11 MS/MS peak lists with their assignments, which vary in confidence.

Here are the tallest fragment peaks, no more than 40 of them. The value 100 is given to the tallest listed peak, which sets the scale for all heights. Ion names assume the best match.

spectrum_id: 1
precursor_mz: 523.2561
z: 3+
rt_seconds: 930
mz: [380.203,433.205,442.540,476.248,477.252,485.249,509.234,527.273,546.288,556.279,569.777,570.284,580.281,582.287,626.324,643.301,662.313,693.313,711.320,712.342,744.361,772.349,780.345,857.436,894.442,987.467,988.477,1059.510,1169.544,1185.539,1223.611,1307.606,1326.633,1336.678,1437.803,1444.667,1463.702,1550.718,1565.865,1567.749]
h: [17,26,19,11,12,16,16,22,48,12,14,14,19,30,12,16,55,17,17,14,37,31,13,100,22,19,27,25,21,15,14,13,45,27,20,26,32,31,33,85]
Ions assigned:
- 857.436: y7
- 1567.749: parent
- 546.288: y4
- 744.361: y6
- 988.477: y8
- 433.205: y3
- 1059.510: y9
- 580.281: b5
- 442.540: y11^3
- 693.313: b6-18
- 711.320: b6
- 380.203: b3
- 643.301: y5
- 1307.606: y11-18
Rank 1: NKHEAMITD[-18.0106]LEER [85%]; or NKHEAMIT[-18.0106]DLEER [5%]
Modified residues: dehydration on D9; Bond coverage: 9 of 12

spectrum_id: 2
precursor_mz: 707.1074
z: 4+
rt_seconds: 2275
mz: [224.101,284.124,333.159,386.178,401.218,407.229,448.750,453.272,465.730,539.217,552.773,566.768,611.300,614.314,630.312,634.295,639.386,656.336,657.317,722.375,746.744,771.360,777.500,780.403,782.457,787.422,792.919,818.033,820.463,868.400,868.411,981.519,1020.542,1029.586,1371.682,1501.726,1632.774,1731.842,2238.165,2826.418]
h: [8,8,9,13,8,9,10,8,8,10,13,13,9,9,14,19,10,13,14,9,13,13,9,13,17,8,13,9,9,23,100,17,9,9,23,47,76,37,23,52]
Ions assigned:
- 868.411: y7
- 1632.774: b14
- 1731.842: b15
- 2238.165: y19
- 634.295: y5
- 771.360: y6
- 386.178: y6^2
Rank 1: MEIVDH[+57.0215]ALHALTDEVIIPHSGWER [10%]; or [+57.0215]-MEIVDHALHALTDEVIIPHSGWER [10%]; or MEIVDHALH[+57.0215]ALTDEVIIPHSGWER [10%]

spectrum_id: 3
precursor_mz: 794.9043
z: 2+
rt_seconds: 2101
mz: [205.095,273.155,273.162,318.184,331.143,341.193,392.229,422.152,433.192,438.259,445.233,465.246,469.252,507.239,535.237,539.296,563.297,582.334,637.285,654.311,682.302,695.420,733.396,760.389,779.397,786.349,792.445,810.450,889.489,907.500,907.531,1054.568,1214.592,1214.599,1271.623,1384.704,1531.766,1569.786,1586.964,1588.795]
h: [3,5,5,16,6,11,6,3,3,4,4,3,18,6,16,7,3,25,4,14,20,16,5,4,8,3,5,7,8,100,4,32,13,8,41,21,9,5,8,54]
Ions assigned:
- 907.500: y8
- 1588.795: parent
- 1271.623: y11
- 1054.568: y9
- 582.334: y5
- 1384.704: y12
- 682.302: b6
- 469.252: y4
- 535.237: b5
- 695.420: y6
- 318.184: b3
- 654.311: a6
- 341.193: y2
- 1531.766: y13
- 889.489: y8-18
- 1214.599: y10
- 810.450: y7
- 507.239: a5
- 331.143: int. LGC[+57.0215]
- 205.095: b2
Rank 1: GFLGC[+57.0215]FPDIIGAH[+57.0215]K [75%]

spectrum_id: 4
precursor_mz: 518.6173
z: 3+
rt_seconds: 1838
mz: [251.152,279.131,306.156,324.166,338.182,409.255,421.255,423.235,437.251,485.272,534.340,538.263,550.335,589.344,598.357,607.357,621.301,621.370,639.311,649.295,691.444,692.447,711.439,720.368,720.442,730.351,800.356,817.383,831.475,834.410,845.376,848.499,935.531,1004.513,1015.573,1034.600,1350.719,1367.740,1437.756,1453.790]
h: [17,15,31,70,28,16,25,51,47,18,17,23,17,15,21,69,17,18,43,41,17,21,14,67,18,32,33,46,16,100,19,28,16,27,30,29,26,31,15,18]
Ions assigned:
- 834.410: y7
- 324.166: b3
- 607.357: b6
- 720.368: y6
- 423.235: y3
- 437.251: b4
- 817.383: y7-17
- 1367.740: y12
- 306.156: b3-18
- 338.182: int. SHL
- 1004.513: y9
- 1350.719: y12-17
- 421.255: int. HLLG
- 538.263: y4
- 692.447: a7
- 720.442: b7
- 251.152: int. HL
- 550.335: b5
- 621.301: y5
- 409.255: a4
- 1437.756: y13-17
- 589.344: b6-18
Rank 1: VSHLLGINVT[-18.0106]DFTR [60%]

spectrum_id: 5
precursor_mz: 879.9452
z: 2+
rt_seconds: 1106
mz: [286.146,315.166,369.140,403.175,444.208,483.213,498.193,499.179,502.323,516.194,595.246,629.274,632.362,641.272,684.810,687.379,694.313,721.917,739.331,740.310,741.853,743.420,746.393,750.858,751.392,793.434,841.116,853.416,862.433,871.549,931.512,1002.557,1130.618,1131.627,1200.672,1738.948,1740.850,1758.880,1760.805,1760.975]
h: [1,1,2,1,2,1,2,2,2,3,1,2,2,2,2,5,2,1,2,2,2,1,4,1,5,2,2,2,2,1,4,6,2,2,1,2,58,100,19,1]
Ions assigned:
- 1758.880: parent
- 1002.557: y8
- 751.392: y12^2
- 746.393: y6
- 931.512: y7
- 516.194: b4
- 369.140: b3-18
- 502.323: y4
- 1131.627: y9 M+1
- 684.810: b11-18^2
- 740.310: b6-17
- 1130.618: y9
- 629.274: b5
- 739.331: b6-18
Rank 1: QEEELQAK[+57.0215]DEELLK [40%]

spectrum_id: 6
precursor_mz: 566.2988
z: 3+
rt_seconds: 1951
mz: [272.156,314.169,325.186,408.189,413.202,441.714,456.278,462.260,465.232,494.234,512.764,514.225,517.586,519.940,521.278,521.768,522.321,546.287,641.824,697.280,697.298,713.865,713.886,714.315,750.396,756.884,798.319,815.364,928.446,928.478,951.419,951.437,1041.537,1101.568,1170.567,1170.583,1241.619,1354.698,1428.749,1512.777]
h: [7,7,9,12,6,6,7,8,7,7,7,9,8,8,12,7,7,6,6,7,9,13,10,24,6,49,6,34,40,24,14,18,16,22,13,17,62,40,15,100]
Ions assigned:
- 1512.777: y13
- 1241.619: y10
- 756.884: y13^2
- 928.446: y7
- 1354.698: y11
- 815.364: y6
- 714.315: y5
- 1170.583: y9
- 1041.537: y8
- 408.189: y6^2
- 521.278: y8^2
- 325.186: b4-18
- 697.298: y5-17
- 314.169: int. IAE
- 272.156: b3
- 512.764: y8-17^2
- 456.278: b5
Rank 1: ALSAIAELLTSEH[+57.0215]ER [45%]; or ALSAIAELLTSE[+57.0215]HER [15%]; or ALSAIAELLTSEHE[+57.0215]R [15%]

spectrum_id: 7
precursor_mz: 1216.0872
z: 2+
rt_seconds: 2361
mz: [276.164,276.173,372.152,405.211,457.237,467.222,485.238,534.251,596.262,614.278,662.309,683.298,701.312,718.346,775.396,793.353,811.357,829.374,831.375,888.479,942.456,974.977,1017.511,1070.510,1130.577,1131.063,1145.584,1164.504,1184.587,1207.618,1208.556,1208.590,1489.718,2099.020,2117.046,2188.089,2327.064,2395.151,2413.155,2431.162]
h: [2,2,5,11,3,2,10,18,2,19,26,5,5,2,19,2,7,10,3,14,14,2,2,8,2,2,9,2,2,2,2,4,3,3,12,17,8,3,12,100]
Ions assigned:
- 2431.162: parent
- 662.309: y5
- 775.396: y6
- 614.278: b6
- 534.251: y4
- 2188.089: y19
- 888.479: y7
- 942.456: b9
- 2117.046: y18
- 405.211: y3
- 829.374: b8
- 485.238: b5
- 1145.584: y9
- 1070.510: b10
- 811.357: b8-18
- 683.298: b7-18
- 372.152: b4
- 701.312: b7
- 1489.718: y12
- 2099.020: y18-18
- 467.222: b5-18
- 276.164: y2
- 596.262: b6-18
- 1017.511: y8
Rank 1: [+57.0215]-DAAGLESQLQDTQELLQEETR [70%]

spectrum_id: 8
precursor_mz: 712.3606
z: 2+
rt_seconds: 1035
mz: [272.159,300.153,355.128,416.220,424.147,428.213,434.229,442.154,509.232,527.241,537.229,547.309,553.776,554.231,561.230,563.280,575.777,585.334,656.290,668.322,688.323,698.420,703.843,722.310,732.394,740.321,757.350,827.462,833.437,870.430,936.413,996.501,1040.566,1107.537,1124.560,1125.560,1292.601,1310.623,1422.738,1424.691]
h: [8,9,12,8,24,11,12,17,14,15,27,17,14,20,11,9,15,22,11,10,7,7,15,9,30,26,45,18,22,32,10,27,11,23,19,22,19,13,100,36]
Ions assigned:
- 732.394: y7
- 996.501: y9
- 1107.537: y10-17
- 1125.560: y10 M+1
- 833.437: y8
- 1292.601: y11-18
- 1124.560: y10
- 547.309: y5
- 703.843: parent-17^2
- 553.776: y10-18^2
- 1310.623: y11
- 434.229: y4
- 428.213: b3
- 300.153: b2
- 272.159: a2
Rank 1: LE[+57.0215]QYTNAIEGTK [80%]; or [+57.0215]-LEQYTNAIEGTK [10%]

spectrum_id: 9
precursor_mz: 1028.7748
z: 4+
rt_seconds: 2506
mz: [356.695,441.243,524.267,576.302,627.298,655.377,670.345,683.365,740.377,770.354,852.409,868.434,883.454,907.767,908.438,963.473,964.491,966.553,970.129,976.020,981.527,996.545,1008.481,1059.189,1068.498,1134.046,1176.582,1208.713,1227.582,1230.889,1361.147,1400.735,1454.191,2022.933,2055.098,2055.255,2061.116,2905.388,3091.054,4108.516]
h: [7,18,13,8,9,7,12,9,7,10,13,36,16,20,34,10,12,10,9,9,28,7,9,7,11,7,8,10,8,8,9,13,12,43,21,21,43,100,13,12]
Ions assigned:
- 2905.388: y25
- 2022.933: y16
- 907.767: y23^3
- 852.409: y6
- 1068.498: y17^2
- 770.354: y12^2
- 966.553: b9
- 627.298: int. PTLEEG
- 1361.147: y23^2
Rank 1: IIPTLEEGLQLPSPTATSQLPLE[+57.0215]SDAVEC[+57.0215]LNYQHYK [30%]

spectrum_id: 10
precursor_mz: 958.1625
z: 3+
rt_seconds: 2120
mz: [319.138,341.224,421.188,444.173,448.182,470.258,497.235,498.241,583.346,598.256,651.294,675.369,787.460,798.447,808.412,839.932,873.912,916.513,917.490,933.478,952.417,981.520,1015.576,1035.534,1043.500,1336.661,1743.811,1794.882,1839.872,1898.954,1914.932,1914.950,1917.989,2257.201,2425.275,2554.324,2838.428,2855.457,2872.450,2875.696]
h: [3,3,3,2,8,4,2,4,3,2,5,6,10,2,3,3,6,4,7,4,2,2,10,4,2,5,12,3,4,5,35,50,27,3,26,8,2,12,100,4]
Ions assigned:
- 2872.450: parent
- 2425.275: y22
- 787.460: y7
- 1015.576: y9
- 448.182: b4
- 2554.324: y23
- 916.513: y8
- 1839.872: b17-18
- 319.138: b3
- 2257.201: y20
- 1043.500: b19^2
- 598.256: b6-18
Rank 1: NGFEPASLK[+57.0215]EEVGEEAIVELVENGKK [10%]; or NGFEPASLKEEVGEE[+57.0215]AIVELVENGKK [5%]; or NGFEPASLKEEVGE[+57.0215]EAIVELVENGKK [5%]; or NGFEPASLKEE[+57.0215]VGEEAIVELVENGKK [5%]

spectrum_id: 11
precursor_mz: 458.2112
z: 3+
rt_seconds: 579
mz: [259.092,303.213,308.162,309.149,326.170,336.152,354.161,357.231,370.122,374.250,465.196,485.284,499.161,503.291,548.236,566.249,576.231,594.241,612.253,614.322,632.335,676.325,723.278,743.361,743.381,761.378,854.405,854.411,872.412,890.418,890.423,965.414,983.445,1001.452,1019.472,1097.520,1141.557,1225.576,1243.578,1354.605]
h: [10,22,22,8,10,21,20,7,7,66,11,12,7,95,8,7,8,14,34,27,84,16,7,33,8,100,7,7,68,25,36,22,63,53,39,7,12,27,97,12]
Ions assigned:
- 761.378: y6
- 1243.578: y10
- 503.291: y4
- 632.335: y5
- 872.412: y7-18
- 374.250: y3
- 1001.452: y8-18
- 1019.472: y8
- 890.423: y7
- 612.253: b5
- 743.361: y6-18
- 1225.576: y10-18
- 614.322: y5-18
- 308.162: y5-17^2
- 303.213: y2
- 336.152: b3-18
- 354.161: b3
- 594.241: b5-18
- 485.284: y4-18
- 465.196: b4-18
- 326.170: a3
- 259.092: int. EE
- 723.278: b6-18
Rank 1: EQ[-17.0265]LEEEEEAKR [70%]

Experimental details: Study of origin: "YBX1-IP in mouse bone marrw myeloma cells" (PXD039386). Sample: Mus musculus. Experimental condition: material: bone marrow myeloma cells; treatment: immunoprecipitation with anti-YBX1 antibody; extract: YBX1 immunoprecipitate, in-gel trypsin digest. Enzyme used for proteolysis: trypsin. Precursors were fragmented using CID; instrument: Q Exactive HF.